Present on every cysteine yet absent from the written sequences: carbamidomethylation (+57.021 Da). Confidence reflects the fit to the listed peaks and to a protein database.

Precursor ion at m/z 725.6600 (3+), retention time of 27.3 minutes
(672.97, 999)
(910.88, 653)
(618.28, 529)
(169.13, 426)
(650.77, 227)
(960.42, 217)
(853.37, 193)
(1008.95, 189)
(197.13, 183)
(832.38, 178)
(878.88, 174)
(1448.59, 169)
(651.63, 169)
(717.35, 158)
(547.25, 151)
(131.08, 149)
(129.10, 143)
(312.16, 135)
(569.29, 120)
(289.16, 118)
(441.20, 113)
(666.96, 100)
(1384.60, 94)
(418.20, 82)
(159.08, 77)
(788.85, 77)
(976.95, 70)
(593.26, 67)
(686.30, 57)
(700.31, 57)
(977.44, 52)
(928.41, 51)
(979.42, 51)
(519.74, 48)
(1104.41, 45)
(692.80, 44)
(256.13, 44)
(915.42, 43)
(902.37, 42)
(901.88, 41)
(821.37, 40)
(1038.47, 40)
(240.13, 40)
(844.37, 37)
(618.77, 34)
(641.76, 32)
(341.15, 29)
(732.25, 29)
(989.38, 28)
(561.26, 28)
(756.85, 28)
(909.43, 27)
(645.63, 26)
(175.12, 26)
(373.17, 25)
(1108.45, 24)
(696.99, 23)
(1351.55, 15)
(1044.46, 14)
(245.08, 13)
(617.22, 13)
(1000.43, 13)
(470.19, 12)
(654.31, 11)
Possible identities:
- SAPVDEKPGGEEM[Oxidation]DVAEENR, very likely
Mods: oxidation on M13 | Theoretical neutral mass: 2173.9434 Da | Mass error: +6.8 ppm | Cleavages seen: 17 of 19 | Protein's organism: Homo sapiens | Stretches of unproven order: G9-E11
Explained peaks:
(672.97, 999) (y18(3+))
(910.88, 653) (y16(2+))
(618.28, 529) (y5)
(169.13, 426) (int PV-CO)
(650.77, 227) (n/a)
(960.42, 217) (y17(2+))
(853.37, 193) (y15(2+))
(1008.95, 189) (y18(2+))
(197.13, 183) (int PV)
(832.38, 178) (y7)
(878.88, 174) (y16-CH4SO(2+))
(1448.59, 169) (y13)
(651.63, 169) (n/a)
(717.35, 158) (y6)
(547.25, 151) (y4)
(131.08, 149) (a2)
(129.10, 143) (n/a)
(312.16, 135) (int PVD)
(569.29, 120) (int PVDEK)
(289.16, 118) (y2)
(441.20, 113) (int PVDE)
(666.96, 100) (n/a)
(1384.60, 94) (y13-CH4SO)
(418.20, 82) (y3)
(159.08, 77) (b2)
(788.85, 77) (y14(2+))
(976.95, 70) (y18-CH4SO(2+))
(593.26, 67) (n/a)
(686.30, 57) (n/a)
(700.31, 57) (n/a)
(977.44, 52) (n/a)
(928.41, 51) (n/a)
(979.42, 51) (y8)
(519.74, 48) (n/a)
(1104.41, 45) (n/a)
(692.80, 44) (n/a)
(256.13, 44) (b3)
(915.42, 43) (y8-CH4SO)
(902.37, 42) (y16-NH3(2+))
(901.88, 41) (y16-H2O(2+))
(821.37, 40) (y15-CH4SO(2+))
(1038.47, 40) (n/a)
(240.13, 40) (n/a)
(844.37, 37) (y15-H2O(2+))
(618.77, 34) (n/a)
(641.76, 32) (n/a)
(341.15, 29) (int PGGE)
(732.25, 29) (n/a)
(989.38, 28) (n/a)
(561.26, 28) (n/a)
(756.85, 28) (y14-CH4SO(2+))
(909.43, 27) (n/a)
(645.63, 26) (n/a)
(175.12, 26) (y1)
(373.17, 25) (int DEK)
(1108.45, 24) (y9)
(696.99, 23) (n/a)
(1351.55, 15) (y12)
(1044.46, 14) (y19(2+))
(245.08, 13) (int DE)
(617.22, 13) (int PGGEEM[Oxidation])
(1000.43, 13) (y18-NH3(2+))
(470.19, 12) (n/a)
(654.31, 11) (n/a)

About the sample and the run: Species: Homo sapiens. Fragmented by HCD.